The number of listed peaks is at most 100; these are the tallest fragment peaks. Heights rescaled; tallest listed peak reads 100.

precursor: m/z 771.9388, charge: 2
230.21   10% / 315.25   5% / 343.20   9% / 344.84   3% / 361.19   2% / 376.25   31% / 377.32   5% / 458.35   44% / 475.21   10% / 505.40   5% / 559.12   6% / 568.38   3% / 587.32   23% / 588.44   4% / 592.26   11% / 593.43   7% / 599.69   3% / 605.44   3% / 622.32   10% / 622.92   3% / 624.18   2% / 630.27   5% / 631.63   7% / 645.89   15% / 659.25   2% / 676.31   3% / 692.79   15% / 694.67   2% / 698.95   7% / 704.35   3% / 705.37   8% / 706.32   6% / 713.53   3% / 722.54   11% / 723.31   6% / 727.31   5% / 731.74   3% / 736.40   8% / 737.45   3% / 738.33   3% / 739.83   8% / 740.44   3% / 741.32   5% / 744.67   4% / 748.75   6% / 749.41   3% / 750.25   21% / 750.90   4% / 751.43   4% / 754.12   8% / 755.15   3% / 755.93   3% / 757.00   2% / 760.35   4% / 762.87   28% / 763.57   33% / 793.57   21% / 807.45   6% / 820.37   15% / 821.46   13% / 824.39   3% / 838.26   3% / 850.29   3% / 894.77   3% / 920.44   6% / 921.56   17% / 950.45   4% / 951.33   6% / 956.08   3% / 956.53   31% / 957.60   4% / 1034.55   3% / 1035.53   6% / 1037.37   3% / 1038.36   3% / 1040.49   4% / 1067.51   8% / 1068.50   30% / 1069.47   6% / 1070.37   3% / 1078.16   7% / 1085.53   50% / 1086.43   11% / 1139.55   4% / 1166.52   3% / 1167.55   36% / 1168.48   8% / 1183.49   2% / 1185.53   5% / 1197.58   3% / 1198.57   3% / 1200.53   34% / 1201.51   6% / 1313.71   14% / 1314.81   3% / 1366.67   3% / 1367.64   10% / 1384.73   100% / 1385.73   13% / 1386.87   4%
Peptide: (tmt)-IDEYGNFVK(tmt)
Reliability: 99%
Other possibilities: nothing close
Chemical formula: C66[13C]8H113N13[15N]2O20
Precursor mass error: +8.7 ppm
Matched intensity: 49%
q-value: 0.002
Termini: one end was not made by the enzyme
Fragment ions:
y1: 376.25
y2: 475.21
y3: 622.32
y4: 736.40
y5: 793.57
y6: 956.53
y7: 1085.53
y8: 1200.53
b1: 343.20
b2: 458.35
b3: 587.32
b4: 750.25
b5: 807.45
b6: 921.56
b7: 1068.50
b8: 1167.55
y3-17: 605.44
y7-18: 1067.51
a1: 315.25
p-18^2: 762.87
y1 isotope: 377.32
b3 isotope: 588.44
y4 isotope: 737.45
y6 isotope: 957.60
b7 isotope: 1069.47
y7 isotope: 1086.43
b8 isotope: 1168.48
y8 isotope: 1201.51

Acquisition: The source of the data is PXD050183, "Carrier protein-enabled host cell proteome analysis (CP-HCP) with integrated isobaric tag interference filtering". Organism(s): Escherichia coli. The proteins were cleaved with trypsin. Instrument: Orbitrap Fusion (fragmentation by CID). Fragment masses are of low resolution, good to about 0.5 m/z.